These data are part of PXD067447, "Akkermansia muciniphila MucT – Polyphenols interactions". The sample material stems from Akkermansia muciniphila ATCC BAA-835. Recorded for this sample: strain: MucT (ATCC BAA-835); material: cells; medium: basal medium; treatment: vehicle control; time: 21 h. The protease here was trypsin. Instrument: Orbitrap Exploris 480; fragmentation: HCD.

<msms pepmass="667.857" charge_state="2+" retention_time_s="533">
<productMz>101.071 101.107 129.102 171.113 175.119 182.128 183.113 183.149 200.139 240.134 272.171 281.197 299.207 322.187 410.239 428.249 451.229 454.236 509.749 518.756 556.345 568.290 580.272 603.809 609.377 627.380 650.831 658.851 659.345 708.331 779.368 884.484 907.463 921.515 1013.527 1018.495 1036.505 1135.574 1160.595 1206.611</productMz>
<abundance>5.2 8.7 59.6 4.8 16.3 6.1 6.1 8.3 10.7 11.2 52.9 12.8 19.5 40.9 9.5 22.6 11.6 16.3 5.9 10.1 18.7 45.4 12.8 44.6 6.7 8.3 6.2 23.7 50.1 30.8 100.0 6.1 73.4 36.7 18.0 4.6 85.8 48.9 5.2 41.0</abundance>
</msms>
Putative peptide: KAVEKAQEEFR
ID confidence: very strong
Modifications: none
Calculated monoisotopic mass: 1333.6990 Da
Bond coverage: 10 of 10
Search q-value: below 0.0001
Source protein: enoyl-[acyl-carrier-protein] reductase (Amuc_1190, B2URD0)
Position in protein: 312-322
Peak identities: immonium Q at 101.071; a1 at 101.107; AV internal at 171.113; y1 at 175.119; b2-18 at 182.128; b2-17 at 183.113; b2 at 200.139; b3-18 at 281.197; b3 at 299.207; y2 at 322.187; b4-18 at 410.239; b4 at 428.249; y3 at 451.229; y7^2 at 454.236; y8-18^2 at 509.749; y8^2 at 518.756; b5 at 556.345; y9^2 at 568.290; y4 at 580.272; y10^2 at 603.809; b6-18 at 609.377; b6 at 627.380; p-18^2 at 658.851; p-17^2 at 659.345; y5 at 708.331; y6 at 779.368; b8 at 884.484; y7 at 907.463; b9 at 1013.527; y8-18 at 1018.495; y8 at 1036.505; y9 at 1135.574; b10 at 1160.595; y10 at 1206.611